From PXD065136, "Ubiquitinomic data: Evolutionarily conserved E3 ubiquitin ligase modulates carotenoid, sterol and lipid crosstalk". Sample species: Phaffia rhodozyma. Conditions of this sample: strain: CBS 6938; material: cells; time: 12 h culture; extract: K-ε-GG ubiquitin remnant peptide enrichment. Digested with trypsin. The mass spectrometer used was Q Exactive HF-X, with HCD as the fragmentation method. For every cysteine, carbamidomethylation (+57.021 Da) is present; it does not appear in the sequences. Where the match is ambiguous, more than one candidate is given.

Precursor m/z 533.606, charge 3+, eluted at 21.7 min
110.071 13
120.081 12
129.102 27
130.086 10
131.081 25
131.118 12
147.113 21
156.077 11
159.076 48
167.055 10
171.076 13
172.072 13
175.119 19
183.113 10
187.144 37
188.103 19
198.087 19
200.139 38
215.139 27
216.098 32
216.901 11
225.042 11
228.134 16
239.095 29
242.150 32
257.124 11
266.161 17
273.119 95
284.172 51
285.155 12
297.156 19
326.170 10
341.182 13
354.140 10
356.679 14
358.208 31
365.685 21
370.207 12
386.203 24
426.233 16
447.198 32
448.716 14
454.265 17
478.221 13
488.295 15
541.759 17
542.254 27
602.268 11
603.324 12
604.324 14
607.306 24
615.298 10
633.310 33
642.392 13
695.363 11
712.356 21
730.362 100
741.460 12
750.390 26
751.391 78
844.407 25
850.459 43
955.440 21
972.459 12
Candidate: TGNILQQNPPHDHK
Assignment confidence: 99%
Other contenders: none found
Formula: C68H107N23O22; Theoretical neutral mass: 1597.7961 Da; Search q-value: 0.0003; Species: Phaffia rhodozyma
Peaks accounted for:
147.113 → y1
284.172 → y2
633.310 → y5
730.362 → y6
365.685 → y6++
844.407 → y7
972.459 → y8
607.306 → y10++
159.076 → b2
273.119 → b3
386.203 → b4
129.102 → y1-H2O
130.086 → y1-NH3
266.161 → y2-H2O
615.298 → y5-H2O
712.356 → y6-H2O
356.679 → y6-H2O++
955.440 → y8-NH3
478.221 → y8-NH3++
541.759 → y9-H2O++
542.254 → y9-NH3++
131.081 → a2
358.208 → a4
172.072 → int(GN)
200.139 → int(NI-CO)
228.134 → int(NI)
242.150 → int(LQ)
257.124 → int(QQ)
285.155 → int(GNI)
370.207 → int(LQQ)
447.198 → int(PPHD)
110.071 → immonium H